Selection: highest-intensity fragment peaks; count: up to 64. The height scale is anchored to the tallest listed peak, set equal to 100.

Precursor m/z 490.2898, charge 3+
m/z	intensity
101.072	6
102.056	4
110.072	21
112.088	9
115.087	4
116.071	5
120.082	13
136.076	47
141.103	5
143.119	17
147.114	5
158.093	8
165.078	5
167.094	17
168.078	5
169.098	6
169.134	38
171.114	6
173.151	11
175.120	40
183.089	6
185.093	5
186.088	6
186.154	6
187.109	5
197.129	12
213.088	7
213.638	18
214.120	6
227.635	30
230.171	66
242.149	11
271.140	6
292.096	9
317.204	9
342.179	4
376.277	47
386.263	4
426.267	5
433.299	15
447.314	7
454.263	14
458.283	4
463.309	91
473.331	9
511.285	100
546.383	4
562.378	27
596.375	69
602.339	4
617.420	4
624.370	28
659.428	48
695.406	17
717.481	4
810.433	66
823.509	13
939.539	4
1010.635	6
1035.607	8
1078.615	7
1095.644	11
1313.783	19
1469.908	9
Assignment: [TMT6plex]-SHGIADPVSK[TMT6plex]
Conf.: 99%
Modifications: a TMT 6/10/11-plex tag on the N-terminus and a TMT 6/10/11-plex tag on K10
Molecular formula: C59[13C]8H111N15[15N]2O19
Calculated monoisotopic mass: 1467.8451 Da
Error: +1.7 ppm
Source protein: 3-isopropylmalate dehydratase large subunit (leuC3, Q0K8G8)
Position in protein: 71-80
Order not fixed by the main ion series: none
Annotated peaks:
376.277: y_1 +K[TMT6plex]
463.309: y_2 +S
562.378: y_3 +V
659.428: y_4 +P
317.204: b_1 +[TMT6plex]-S
454.263: b_2 +H
227.635: b_2++
511.285: b_3 +G
624.370: b_4 +I
695.406: b_5 +A
810.433: b_6 +D
426.267: a_2
596.375: a_4
143.119: internal-GI-CO
169.098: internal-VS-H2O
169.134: internal-PV-CO
171.114: internal-GI
185.093: internal-DP-CO
187.109: internal-VS
197.129: internal-PV
213.088: internal-DP
242.149: internal-GIA
110.072: imm(H)
230.171: cleaved tag

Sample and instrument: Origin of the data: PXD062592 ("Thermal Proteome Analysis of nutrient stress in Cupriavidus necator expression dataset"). Material from Cupriavidus necator H16 was analysed. Recorded for this sample: strain: H16; material: cells. The proteins were cleaved with trypsin. MS instrument: Q Exactive. Peaks come from MaxQuant's processed lists, in which most multiply charged fragments are given as 1+.